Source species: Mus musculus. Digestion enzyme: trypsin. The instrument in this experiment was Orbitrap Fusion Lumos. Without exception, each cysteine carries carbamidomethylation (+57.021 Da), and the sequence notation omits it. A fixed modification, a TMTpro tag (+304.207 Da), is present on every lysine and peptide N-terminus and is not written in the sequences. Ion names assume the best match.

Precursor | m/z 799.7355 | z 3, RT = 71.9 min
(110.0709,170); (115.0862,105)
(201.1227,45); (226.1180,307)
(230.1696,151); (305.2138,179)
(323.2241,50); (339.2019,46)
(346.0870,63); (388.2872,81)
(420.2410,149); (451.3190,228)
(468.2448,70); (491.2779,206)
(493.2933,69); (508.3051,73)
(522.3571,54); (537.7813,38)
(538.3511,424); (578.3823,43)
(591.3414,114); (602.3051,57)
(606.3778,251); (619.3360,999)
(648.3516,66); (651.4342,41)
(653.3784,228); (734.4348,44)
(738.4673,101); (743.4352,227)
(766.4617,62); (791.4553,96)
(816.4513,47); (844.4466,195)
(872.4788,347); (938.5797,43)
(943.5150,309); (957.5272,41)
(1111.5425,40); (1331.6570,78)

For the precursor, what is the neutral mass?
The neutral mass is 2396.185 Da, from (m/z − 1.00728) × 3.

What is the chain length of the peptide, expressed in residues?
The peptide is 16 residues long.

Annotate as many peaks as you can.
y1	451.32
y2	538.35
y3	653.38
y4	766.46
y7	1111.54
b1	420.24
b2	491.28
b3	619.34
b5	844.45
b6	957.53
b3-NH3	602.31
a3	591.34
a5	816.45
QP internal	226.12
PQL internal	339.20
DDD internal	346.09
PQLE internal	468.24
cleaved tag	305.21

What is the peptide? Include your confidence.
DAQPQLEEADDDLDSK
Posterior probability: 0.99
Other possibilities: -

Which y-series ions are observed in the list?
y1, y2, y3, y4 and y7.

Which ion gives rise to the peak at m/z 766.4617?
What appears at m/z 766.4617 is y4, namely the last 4 residues (LDSK), charge 1+.